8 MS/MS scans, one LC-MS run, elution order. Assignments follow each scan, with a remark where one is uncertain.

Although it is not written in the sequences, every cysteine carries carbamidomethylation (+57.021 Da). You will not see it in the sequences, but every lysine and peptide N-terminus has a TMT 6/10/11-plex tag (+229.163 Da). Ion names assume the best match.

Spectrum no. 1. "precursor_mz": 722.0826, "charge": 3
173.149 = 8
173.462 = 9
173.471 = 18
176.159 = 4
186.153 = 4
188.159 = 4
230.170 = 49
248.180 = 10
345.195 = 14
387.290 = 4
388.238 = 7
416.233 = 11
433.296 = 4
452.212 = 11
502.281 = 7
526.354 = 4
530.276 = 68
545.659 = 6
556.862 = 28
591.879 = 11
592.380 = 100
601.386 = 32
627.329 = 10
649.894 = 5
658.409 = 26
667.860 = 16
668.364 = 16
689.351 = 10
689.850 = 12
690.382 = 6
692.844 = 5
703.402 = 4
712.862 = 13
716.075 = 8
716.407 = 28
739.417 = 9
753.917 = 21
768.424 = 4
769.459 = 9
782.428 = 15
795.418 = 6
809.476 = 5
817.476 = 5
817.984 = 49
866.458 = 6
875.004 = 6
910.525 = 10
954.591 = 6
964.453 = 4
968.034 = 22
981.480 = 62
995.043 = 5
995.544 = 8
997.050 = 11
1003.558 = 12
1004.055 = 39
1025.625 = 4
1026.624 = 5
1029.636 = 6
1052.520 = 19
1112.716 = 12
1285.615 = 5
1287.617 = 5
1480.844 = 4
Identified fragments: none
ID: not identified

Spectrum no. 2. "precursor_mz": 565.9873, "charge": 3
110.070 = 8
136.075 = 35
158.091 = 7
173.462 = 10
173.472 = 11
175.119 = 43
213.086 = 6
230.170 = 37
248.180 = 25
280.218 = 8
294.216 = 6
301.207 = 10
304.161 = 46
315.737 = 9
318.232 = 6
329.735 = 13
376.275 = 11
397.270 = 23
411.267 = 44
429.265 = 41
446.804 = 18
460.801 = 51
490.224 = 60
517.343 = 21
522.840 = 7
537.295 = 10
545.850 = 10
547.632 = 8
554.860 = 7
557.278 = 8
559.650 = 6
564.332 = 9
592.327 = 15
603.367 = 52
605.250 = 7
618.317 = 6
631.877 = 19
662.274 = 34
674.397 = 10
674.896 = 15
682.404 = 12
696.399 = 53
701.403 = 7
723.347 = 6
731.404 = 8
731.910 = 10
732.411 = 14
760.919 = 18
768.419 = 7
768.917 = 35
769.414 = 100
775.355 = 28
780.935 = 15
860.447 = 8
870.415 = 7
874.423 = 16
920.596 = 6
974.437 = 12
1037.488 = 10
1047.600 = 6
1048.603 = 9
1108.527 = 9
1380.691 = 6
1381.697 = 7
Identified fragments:
y1 +R	175.12
y2 +E	304.16
y4 +GE	490.22
y5 +N[Deamidated]	605.25
y6 +G	662.27
y7 +I	775.36
y8 +V	874.42
y9 +Y	1037.49
y10 +A	1108.53
b1++ +K	294.22
b2++ +A	329.74
b3++ +Y	411.27
b4 +V	920.60
b4++	460.80
b5++ +I	517.34
b6++ +G	545.85
b7++ +N[Deamidated]	603.37
b8++ +G	631.88
b9++ +E	696.40
b10++ +E	760.92
y1-NH3	158.09
precursor-H2O+++	559.65
Imm-Y	136.08
tag ion	230.17
ID: KAYVIGN[Deamidated]GEER with an M+1 precursor
Posterior probability: 0.90
Alternative assignments: nothing close
Modifications: deamidation on N7
Cleavages seen: 10 of 10
Protein: Reductase-like protein (CTHT_0041900, G0SAD6)
Protein positions: 183-193
Organism: Chaetomium thermophilum
Stretches of unproven order: none

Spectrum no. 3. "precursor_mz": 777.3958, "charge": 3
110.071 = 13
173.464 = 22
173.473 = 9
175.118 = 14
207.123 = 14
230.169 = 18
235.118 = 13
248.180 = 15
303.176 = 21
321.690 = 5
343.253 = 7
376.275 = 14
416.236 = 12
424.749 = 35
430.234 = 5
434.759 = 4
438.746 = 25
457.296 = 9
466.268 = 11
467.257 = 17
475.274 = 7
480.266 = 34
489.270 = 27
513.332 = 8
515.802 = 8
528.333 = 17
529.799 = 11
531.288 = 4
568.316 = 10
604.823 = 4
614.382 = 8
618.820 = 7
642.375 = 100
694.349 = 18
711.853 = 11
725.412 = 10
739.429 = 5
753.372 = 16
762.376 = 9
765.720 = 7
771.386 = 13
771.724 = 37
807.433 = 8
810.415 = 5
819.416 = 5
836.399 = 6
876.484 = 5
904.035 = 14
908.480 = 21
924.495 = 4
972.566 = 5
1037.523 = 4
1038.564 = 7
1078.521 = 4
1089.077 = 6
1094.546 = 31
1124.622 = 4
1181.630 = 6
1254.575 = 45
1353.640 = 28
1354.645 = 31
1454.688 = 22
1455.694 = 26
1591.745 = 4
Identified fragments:
y1 +R	175.12
y2 +Q	303.18
y4 +VE	531.29
y5 +Y	694.35
y6 +I	807.43
y7 +T	908.48
y8 +E	1037.52
y9 +G	1094.55
y10 +C	1254.58
y11 +V	1353.64
y12 +T	1454.69
y13 +H	1591.75
b1 +I	343.25
b2 +N	457.30
b3 +A	528.33
b4 +N	642.38
b5 +P	739.43
b6 +H	876.48
b6++	438.75
b7++ +T	489.27
b9++ +VC	618.82
b11++ +GE	711.85
b12++ +T	762.38
b6-NH3++	430.23
b7-H2O++	480.27
b8-H2O++	529.80
b12-H2O++	753.37
a4	614.38
precursor-H2O+++	771.39
precursor-NH3+++	771.72
int. PH-CO	207.12
int. PH	235.12
Imm-H	110.07
tag ion	230.17
y11 M+1	1354.65
y12 M+1	1455.69
ID: INANPHTVCGETIYVEQR
Posterior probability: 0.99
Alternative assignments: nothing close
Modifications: only the fixed ones
Error: -1.4 ppm
Cleavages seen: 16 of 17
Protein: Uncharacterized protein (CTHT_0025970, G0S697)
Protein positions: 452-469
Organism: Chaetomium thermophilum
Cleavage: one end was not made by the enzyme
Stretches of unproven order: V15-E16

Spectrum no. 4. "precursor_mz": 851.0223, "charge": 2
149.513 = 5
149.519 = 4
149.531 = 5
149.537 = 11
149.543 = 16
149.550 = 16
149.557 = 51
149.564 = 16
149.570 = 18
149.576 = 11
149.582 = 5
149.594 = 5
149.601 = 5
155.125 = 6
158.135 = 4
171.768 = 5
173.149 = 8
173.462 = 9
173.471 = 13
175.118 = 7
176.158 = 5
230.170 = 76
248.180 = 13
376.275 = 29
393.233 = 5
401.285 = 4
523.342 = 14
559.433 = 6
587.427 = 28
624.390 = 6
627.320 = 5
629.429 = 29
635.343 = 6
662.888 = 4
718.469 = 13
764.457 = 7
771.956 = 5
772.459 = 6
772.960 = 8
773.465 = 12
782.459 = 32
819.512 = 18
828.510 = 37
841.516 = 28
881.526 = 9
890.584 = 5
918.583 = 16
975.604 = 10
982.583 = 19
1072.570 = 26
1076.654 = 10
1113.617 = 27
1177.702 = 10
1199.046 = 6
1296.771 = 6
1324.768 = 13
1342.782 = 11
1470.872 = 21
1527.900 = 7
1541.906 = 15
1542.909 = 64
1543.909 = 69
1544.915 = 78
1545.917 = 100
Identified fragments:
y1 +K	376.28
y2 +F	523.34
y3 +T	624.39
y5 +GT	782.46
y6 +V	881.53
y7 +T	982.58
y8 +M	1113.62
b1 +K	587.43
b2 +M	718.47
b3 +T	819.51
b4 +V	918.58
b5 +G	975.60
b6 +T	1076.65
b7 +T	1177.70
b8 +F	1324.77
b8++	662.89
a1	559.43
a4	890.58
a8	1296.77
precursor-H2O++	841.52
tag ion	230.17
ID: KMTVGTTFK with an M+1 precursor
Posterior probability: 0.99
Alternative assignments: nothing close
Modifications: only the fixed ones
Cleavages seen: 8 of 8
Protein: Putative mitochondrial carrier protein (CTHT_0008520, G0S028)
Protein positions: 255-263
Organism: Chaetomium thermophilum
Stretches of unproven order: none

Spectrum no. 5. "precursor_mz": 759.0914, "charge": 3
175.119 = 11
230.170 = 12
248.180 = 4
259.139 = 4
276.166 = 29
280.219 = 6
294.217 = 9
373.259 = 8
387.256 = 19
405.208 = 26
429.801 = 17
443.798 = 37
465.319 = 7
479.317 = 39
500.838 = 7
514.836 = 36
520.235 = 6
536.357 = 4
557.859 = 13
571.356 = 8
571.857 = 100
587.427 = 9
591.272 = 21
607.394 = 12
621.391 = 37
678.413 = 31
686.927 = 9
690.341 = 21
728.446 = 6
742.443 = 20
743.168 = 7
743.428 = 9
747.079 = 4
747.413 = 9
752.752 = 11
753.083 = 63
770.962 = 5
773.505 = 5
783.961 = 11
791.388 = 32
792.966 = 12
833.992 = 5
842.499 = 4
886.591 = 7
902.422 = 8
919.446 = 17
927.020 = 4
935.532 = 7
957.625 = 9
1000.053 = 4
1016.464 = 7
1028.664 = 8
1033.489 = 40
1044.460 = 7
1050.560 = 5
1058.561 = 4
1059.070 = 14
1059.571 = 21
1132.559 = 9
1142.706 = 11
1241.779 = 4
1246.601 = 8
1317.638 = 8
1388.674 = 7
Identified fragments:
y1 +R	175.12
y2 +T	276.17
y3 +E	405.21
y4 +D	520.24
y5 +A	591.27
y6 +V	690.34
y7 +T	791.39
y8 +Q	919.45
y9 +N	1033.49
y10 +V	1132.56
y11 +N	1246.60
y12 +A	1317.64
y13 +A	1388.67
b1 +K	587.43
b1++	294.22
b2 +W	773.51
b2++	387.26
b3 +L	886.59
b3++	443.80
b4 +A	957.63
b4++	479.32
b5 +A	1028.66
b5++	514.84
b6 +N	1142.71
b6++	571.86
b7 +V	1241.78
b7++	621.39
b8++ +N	678.41
b9++ +Q	742.44
b10++ +T	792.97
b11++ +V	842.50
b13++ +AD	935.53
b14++ +E	1000.05
y2-NH3	259.14
y8-NH3	902.42
y9-NH3	1016.46
b10-H2O++	783.96
b11-NH3++	833.99
b13-NH3++	927.02
precursor-H2O+++	752.75
precursor-NH3+++	753.08
tag ion	230.17
ID: KWLAANVNQTVADETR with an M+1 precursor
Posterior probability: 0.99
Alternative assignments: nothing close
Modifications: only the fixed ones
Cleavages seen: 15 of 15
Protein: Triosephosphate isomerase (CTHT_0025650, G0S613)
Protein positions: 192-207
Organism: Chaetomium thermophilum
Stretches of unproven order: none

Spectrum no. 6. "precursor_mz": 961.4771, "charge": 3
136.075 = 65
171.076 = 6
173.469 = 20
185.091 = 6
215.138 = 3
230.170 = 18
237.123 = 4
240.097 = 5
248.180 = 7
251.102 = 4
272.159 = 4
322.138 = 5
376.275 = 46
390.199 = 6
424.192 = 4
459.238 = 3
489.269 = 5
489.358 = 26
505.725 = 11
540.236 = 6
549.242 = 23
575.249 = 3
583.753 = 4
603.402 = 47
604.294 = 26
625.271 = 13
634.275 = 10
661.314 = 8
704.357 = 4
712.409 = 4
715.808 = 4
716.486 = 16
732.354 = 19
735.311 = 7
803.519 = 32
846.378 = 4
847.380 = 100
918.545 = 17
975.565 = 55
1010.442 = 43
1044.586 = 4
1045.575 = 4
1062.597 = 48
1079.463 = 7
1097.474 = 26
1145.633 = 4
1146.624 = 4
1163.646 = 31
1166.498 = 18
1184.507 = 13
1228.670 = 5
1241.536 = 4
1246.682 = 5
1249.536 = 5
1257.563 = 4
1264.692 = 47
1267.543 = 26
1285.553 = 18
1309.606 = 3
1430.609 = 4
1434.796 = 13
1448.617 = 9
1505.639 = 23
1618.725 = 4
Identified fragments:
y1 +K	376.28
y2 +L	489.36
y3 +N	603.40
y4 +L	716.49
y5 +S	803.52
y6 +D	918.55
y7 +G	975.57
y8 +S	1062.60
y9 +T	1163.65
y10 +T	1264.69
y12 +GI	1434.80
b1 +C	390.20
b2 +V	489.27
b3 +D	604.29
b4 +G	661.31
b5 +A	732.35
b6 +D	847.38
b7 +Y	1010.44
b8 +S	1097.47
b9 +S	1184.51
b10 +T	1285.55
b11 +Y	1448.62
b12 +G	1505.64
b13 +I	1618.73
y8-H2O	1044.59
y8-NH3	1045.58
y9-H2O	1145.63
y9-NH3	1146.62
y10-H2O	1246.68
b8-H2O	1079.46
b9-H2O	1166.50
b10-H2O	1267.54
b11-H2O	1430.61
a5	704.36
a10	1257.56
int. IT	215.14
int. YS	251.10
int. GIT	272.16
int. TYG	322.14
Imm-Y	136.08
tag ion	230.17
ID: CVDGADYSSTYGITTSGDSLNLK
Posterior probability: 0.99
Alternative assignments: nothing close
Modifications: only the fixed ones
Error: +1.3 ppm
Cleavages seen: 22 of 22
Protein: Glucanase (CTHT_0031000, G0S477)
Protein positions: 90-112
Organism: Chaetomium thermophilum
Cleavage: one end was not made by the enzyme
Stretches of unproven order: none

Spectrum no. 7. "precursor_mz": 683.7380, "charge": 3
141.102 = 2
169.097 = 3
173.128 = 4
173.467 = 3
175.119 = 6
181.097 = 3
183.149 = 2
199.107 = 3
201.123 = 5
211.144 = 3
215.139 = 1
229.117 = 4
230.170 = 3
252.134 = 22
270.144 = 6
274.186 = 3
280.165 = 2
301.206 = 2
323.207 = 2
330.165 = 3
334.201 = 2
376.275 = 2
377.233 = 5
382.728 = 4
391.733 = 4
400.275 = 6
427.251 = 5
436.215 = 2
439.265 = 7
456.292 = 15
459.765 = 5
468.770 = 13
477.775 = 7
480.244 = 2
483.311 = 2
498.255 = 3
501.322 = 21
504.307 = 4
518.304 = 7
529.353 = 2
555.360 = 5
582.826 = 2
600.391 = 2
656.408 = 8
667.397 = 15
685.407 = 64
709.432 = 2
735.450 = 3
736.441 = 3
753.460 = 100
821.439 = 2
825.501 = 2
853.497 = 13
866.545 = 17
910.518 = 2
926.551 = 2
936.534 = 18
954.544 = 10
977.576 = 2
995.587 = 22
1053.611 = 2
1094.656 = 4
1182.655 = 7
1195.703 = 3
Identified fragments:
y1 +R	175.12
y4 +PLA	456.29
y5 +V	555.36
y6 +T	656.41
y7 +P	753.46
y7++	377.23
y8 +L	866.55
y9 +E	995.59
y10 +V	1094.66
y11 +T	1195.70
b1 +A	301.21
b2 +V	400.28
b3 +T	501.32
b5 +PS	685.41
b7 +PA	853.50
b8 +T	954.54
b9 +V	1053.61
b10 +E	1182.66
y4-NH3	439.27
y7-H2O	735.45
y7-NH3	736.44
y9-H2O	977.58
b3-H2O	483.31
b5-H2O	667.40
b8-H2O	936.53
a7	825.50
a8	926.55
int. PA-CO	141.10
int. PA	169.10
int. VT-CO	173.13
int. TP-H2O	181.10
int. LP-CO	183.15
int. TP	199.11
int. VT	201.12
int. LP	211.14
int. VE	229.12
int. PAT-H2O	252.13
int. PAT	270.14
int. TVE	330.17
int. PATVE	498.26
tag ion	230.17
ID: AVTPSPATVELPTVPLAR with an M+1 precursor
Posterior probability: 0.99
Alternative assignments: nothing close
Modifications: only the fixed ones
Cleavages seen: 13 of 17
Protein: 4-hydroxyphenylpyruvate dioxygenase (CTHT_0002700, G0RZE7)
Protein positions: 183-200
Organism: Chaetomium thermophilum
Stretches of unproven order: P4-S5, P6-A7, P15-A17

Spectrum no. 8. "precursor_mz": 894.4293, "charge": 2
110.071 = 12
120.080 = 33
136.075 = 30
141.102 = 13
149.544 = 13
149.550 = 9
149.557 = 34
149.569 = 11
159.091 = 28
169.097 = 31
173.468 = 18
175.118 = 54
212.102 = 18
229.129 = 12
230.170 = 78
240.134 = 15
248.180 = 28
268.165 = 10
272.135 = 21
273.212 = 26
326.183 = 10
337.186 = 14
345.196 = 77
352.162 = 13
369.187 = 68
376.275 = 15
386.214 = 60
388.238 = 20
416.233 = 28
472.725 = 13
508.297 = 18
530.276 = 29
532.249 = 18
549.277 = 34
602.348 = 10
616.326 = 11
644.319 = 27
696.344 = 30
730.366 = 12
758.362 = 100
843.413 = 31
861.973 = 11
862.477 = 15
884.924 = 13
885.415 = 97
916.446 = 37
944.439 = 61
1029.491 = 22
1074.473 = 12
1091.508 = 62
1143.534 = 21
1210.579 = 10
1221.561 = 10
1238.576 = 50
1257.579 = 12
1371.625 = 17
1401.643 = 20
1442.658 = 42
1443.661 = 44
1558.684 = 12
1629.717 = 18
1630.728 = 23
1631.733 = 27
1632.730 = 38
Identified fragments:
y1 +R	175.12
y3 +PN	386.21
y4 +Y	549.28
y5 +F	696.34
y6 +F	843.41
y7 +W	1029.49
y8 +N	1143.53
y9 +N	1257.58
y10 +N	1371.63
y11 +A	1442.66
b1 +D	345.20
b2 +A	416.23
b3 +N	530.28
b4 +N	644.32
b5 +N	758.36
b6 +W	944.44
b7 +F	1091.51
b8 +F	1238.58
b9 +Y	1401.64
y2-NH3	272.14
y3-NH3	369.19
y4-NH3	532.25
b7-NH3	1074.47
b8-NH3	1221.56
a2	388.24
a4	616.33
a5	730.37
a6	916.45
a8	1210.58
precursor-H2O++	884.92
precursor-NH3++	885.42
int. PN	212.10
Imm-F	120.08
Imm-Y	136.08
Imm-W	159.09
tag ion	230.17
y11 M+1	1443.66
ID: DANNNWFFYPNR with an M+1 precursor
Posterior probability: 0.99
Alternative assignments: nothing close
Modifications: only the fixed ones
Cleavages seen: 10 of 11
Protein: Dolichyl-phosphate-mannose--protein mannosyltransferase (CTHT_0008630, G0S039)
Protein positions: 378-389
Organism: Chaetomium thermophilum
Stretches of unproven order: P10-N11

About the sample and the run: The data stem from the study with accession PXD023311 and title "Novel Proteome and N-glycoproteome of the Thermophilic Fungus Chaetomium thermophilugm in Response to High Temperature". Sample source (organism): Thermochaetoides thermophila. The sample: strain: CGMCC 3.17990; material: mycelium; medium: CCM medium; time: 3 days growth; temperature: 30, 50 and 55 °C mixed in one TMT set; fraction: 16. Digestion: trypsin. Instrument = Q Exactive Plus; fragmentation = HCD.